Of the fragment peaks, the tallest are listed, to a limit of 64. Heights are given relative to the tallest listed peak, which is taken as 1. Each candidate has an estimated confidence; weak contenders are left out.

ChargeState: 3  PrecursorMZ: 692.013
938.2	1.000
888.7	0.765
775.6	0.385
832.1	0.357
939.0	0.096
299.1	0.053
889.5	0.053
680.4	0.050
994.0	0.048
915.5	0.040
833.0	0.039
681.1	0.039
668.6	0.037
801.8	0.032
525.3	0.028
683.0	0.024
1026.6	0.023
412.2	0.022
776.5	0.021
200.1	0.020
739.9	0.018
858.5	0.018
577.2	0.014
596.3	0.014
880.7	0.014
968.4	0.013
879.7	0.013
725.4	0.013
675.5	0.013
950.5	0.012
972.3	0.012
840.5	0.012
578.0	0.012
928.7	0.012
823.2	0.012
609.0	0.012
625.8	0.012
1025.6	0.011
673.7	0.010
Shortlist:
1) AQVILPYHLAQDEYEER 0.99
Theoretical neutral mass: 2073.0167 Da; Share of listed intensity explained: 78%; Backbone bonds with an ion: 5 of 16; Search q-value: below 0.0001; Taxon: Staphylococcus aureus; Observed mass: 2073.017 Da; Order not fixed by the main ion series: P6-R17
Peak labels:
299.1	b3
412.2	b4
525.3	b5
668.6	y16^3
775.6	y12^2
832.1	y13^2
888.7	y14^2
938.2	y15^2

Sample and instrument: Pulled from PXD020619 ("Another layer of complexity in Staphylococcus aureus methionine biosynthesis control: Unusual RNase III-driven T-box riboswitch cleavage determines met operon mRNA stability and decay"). The biological material was derived from Staphylococcus aureus subsp. aureus str. Newman. Digestion protease: trypsin. Fragmentation = CID. MS2 resolution: low (0.5 m/z tolerance).